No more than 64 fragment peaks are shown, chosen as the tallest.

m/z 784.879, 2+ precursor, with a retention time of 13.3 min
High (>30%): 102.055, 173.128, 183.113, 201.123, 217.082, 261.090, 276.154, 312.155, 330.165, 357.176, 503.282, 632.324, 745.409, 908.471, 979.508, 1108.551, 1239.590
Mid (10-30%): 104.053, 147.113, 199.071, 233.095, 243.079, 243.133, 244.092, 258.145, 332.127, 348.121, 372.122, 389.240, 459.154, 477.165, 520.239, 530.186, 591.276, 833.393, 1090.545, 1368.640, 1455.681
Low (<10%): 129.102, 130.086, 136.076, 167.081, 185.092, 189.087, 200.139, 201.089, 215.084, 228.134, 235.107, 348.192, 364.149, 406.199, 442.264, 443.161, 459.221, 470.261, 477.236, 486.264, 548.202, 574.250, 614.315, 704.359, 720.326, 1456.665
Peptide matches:
  LSEMEAYLENIEK, 0.99
Theoretical neutral mass: 1567.7440 Da; Backbone bonds with an ion: 11 of 12; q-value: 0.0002; Measured neutral mass: 1567.743 Da; Residues whose order the peaks leave open: L1-S2
Peak assignments:
mz,ion
102.055,E immonium
104.053,M immonium
129.102,y1-H2O
130.086,y1-NH3
136.076,Y immonium
147.113,y1
173.128,a2
183.113,b2-H2O
189.087,int SE-CO
199.071,int SE-H2O
200.139,int NI-CO
201.089,int EA
201.123,b2
217.082,int SE
228.134,int NI
233.095,int EM-CO
235.107,int AY
243.079,int EM-H2O
243.133,int LE
244.092,int EN
258.145,y2-H2O
261.090,int EM
276.154,y2
312.155,b3-H2O
330.165,b3
332.127,int MEA
348.121,int SEM
348.192,int AYL
357.176,int LEN
364.149,int EAY
389.240,y3
406.199,int YLE
470.261,int LENI
477.165,int SEME
477.236,int EAYL
503.282,y4
520.239,int YLEN
614.315,y5-H2O
632.324,y5
745.409,y6
908.471,y7
979.508,y8
1090.545,y9-H2O
1108.551,y9
1239.590,y10
1368.640,y11

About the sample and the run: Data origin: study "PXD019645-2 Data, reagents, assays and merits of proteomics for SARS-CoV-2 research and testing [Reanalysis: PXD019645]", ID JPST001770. The digestion used trypsin. Which instrument? Orbitrap Fusion Lumos.